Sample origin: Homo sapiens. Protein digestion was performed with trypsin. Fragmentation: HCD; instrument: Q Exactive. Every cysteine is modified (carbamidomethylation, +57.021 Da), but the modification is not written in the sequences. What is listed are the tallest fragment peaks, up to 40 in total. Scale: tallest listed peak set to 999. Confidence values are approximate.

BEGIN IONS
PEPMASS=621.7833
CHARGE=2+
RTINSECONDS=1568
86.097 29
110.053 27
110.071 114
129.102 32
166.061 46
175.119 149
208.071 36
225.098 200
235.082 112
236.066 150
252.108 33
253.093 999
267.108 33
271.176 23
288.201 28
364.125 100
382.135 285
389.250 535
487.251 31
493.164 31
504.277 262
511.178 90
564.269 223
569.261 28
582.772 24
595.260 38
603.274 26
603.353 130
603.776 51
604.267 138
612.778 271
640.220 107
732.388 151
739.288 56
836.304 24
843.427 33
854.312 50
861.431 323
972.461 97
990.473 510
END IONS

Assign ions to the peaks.
253.093 = b(2), 389.250 = y(3), 990.473 = y(8), 861.431 = y(7), 382.135 = b(3), 612.778 = precursor-H2O 2+, 504.277 = y(4), 564.269 = y(9) 2+, 225.098 = a(2), 732.388 = y(6), 236.066 = b(2)-NH3, 175.119 = y(1), 110.071 = imm(H), 235.082 = b(2)-H2O, 640.220 = b(5), 364.125 = b(3)-H2O, 972.461 = y(8)-H2O, 511.178 = b(4), 739.288 = b(6), 854.312 = b(7), 267.108 = internal-HE, 843.427 = y(7)-H2O, 493.164 = b(4)-H2O, 487.251 = y(4)-NH3, 86.097 = imm(L/I), 288.201 = y(2), 836.304 = b(7)-H2O, 271.176 = y(2)-NH3

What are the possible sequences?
{"N[Deamidated]HEEEVN[Deamidated]TLR": "99%"}

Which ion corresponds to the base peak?
m/z 253.093 represents b(2), namely the first 2 residues (NH), charge 1+.

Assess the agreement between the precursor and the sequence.
The calculated m/z equals 621.7835; accordingly, the error equals -0.3 ppm.

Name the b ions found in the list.
b2, b3, b4, b5, b6 and b7.

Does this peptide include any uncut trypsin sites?
Count: 0.